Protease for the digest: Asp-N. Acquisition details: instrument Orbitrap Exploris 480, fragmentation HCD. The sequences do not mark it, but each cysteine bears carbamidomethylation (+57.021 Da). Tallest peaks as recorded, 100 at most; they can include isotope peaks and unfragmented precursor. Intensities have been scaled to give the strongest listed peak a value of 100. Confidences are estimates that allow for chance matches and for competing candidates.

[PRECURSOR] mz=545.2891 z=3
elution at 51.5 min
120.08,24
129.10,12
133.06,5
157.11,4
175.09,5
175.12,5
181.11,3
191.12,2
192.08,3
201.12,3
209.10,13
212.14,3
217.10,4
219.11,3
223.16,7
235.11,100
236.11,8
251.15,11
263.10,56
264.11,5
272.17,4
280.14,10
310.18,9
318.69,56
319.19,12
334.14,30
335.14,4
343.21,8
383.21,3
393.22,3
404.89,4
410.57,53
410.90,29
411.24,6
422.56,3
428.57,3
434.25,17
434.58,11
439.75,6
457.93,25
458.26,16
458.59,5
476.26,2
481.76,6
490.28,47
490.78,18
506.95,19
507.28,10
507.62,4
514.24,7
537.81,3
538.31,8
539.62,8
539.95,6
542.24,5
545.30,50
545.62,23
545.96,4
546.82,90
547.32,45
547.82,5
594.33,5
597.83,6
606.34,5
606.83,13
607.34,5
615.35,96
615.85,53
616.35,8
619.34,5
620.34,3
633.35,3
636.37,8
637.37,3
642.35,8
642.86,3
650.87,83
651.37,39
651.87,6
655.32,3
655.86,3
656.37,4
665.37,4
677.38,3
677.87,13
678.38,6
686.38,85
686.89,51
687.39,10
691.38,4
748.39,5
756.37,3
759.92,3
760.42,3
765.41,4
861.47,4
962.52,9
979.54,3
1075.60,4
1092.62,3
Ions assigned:
175.12 y1
272.17 y2
343.21 y3
636.37 y5
318.69 y5^2+
765.41 y6
383.21 y6^2+
439.75 y7^2+
979.54 y8
490.28 y8^2+
1092.62 y9
615.35 y10^2+
650.87 y11^2+
434.25 y11^3+
686.38 y12^2+
457.93 y12^3+
759.92 y13^2+
506.95 y13^3+
263.10 b2
334.14 b3
542.24 b5
655.32 b6
756.37 b7
157.11 y1-H2O
619.34 y5-NH3
310.18 y5-NH3^2+
748.39 y6-NH3
861.47 y7-NH3
962.52 y8-NH3
481.76 y8-NH3^2+
1075.60 y9-NH3
537.81 y9-H2O^2+
538.31 y9-NH3^2+
606.34 y10-H2O^2+
606.83 y10-NH3^2+
642.35 y11-NH3^2+
677.38 y12-H2O^2+
677.87 y12-NH3^2+
235.11 a2
514.24 a5
539.62 precursor-NH3^3+
181.11 AH-CO internal
191.12 FA-CO internal
209.10 AH internal
219.11 FA internal
223.16 HL-CO internal
251.15 HL internal
280.14 AAH internal
393.22 AAHL internal
120.08 immonium F
236.11 a2 M+1
264.11 b2 M+1
319.19 y5^2+ M+1
335.14 b3 M+1
434.58 y11^3+ M+1
458.26 y12^3+ M+1
458.59 y12^3+ M+2
490.78 y8^2+ M+1
507.28 y13^3+ M+1
507.62 y13^3+ M+2
539.95 precursor-NH3^3+ M+1
607.34 y10-NH3^2+ M+1
615.85 y10^2+ M+1
616.35 y10^2+ M+2
620.34 y5-NH3 M+1
637.37 y5 M+1
642.86 y11-NH3^2+ M+1
651.37 y11^2+ M+1
651.87 y11^2+ M+2
678.38 y12-NH3^2+ M+1
686.89 y12^2+ M+1
687.39 y12^2+ M+2
760.42 y13^2+ M+1
Rank 1: DFAAHLTLEHRAPR
Match confidence: almost certain
PTMs: none | Precursor mass error: -1.8 ppm | Intensity explained: 75% | Bonds covered: 12 of 13 | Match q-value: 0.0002 | Observed mass: 1632.845 Da